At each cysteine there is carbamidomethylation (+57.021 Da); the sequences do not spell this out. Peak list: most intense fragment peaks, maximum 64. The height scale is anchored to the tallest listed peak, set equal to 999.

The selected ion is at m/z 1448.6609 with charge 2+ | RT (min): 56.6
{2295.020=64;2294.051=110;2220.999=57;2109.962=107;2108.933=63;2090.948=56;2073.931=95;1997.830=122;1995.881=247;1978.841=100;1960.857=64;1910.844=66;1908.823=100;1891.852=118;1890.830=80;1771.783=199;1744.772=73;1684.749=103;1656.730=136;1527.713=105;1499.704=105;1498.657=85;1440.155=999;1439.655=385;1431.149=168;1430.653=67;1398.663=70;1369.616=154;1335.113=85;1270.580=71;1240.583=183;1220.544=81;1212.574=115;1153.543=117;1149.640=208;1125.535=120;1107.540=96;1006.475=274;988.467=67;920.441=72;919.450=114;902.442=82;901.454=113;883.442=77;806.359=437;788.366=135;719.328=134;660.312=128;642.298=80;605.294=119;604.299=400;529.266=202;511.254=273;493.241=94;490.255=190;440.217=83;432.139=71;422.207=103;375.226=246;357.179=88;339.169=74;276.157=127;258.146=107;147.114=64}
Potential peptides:
1. EVQTAMQISHSWEESFSLSDNDVEK (near certain)
Formula: C123H186N32O47S; Calculated monoisotopic mass: 2895.2869 Da; Error: +7.0 ppm; Matched intensity: 80%; Backbone bonds with an ion: 21 of 24; Species: Homo sapiens; Precursor neutral mass: 2895.307 Da; Order not fixed by the main ion series: E1-Q3, T4-A5
What each peak is:
  1440.155 parent-NH3++
  806.359 y7
  604.299 y5
  1439.655 parent-H2O++
  1006.475 y9
  511.254 b5-H2O
  1995.881 y17
  375.226 y3
  529.266 b5
  1771.783 y15
  490.255 y4
  1240.583 y11
  1369.616 y12
  1656.730 b14
  788.366 b7
  719.328 y6
  660.312 b6
  276.157 y2
  1125.535 b10
  1153.543 y10
  1212.574 b11
  919.450 y8
  901.454 b8
  258.146 y2-H2O
  1499.704 a13
  1527.713 b13
  1684.749 y14
  1908.823 y16
  1978.841 y17-NH3
  1107.540 b10-H2O
  2073.931 b18-NH3
  357.179 b3
  1498.657 y13
  440.217 b4-H2O
  642.298 b6-H2O
  1890.830 b16
  883.442 b8-H2O
  339.169 b3-H2O
  432.139 SDND internal
  1270.580 y22++
  1398.663 b12
  988.467 b9
  1960.857 b17-NH3
  147.114 y1
  2108.933 y18
  2090.948 b18

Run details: Source species: Homo sapiens. The protein sample was treated with trypsin for digestion. Fragmentation was carried out by HCD.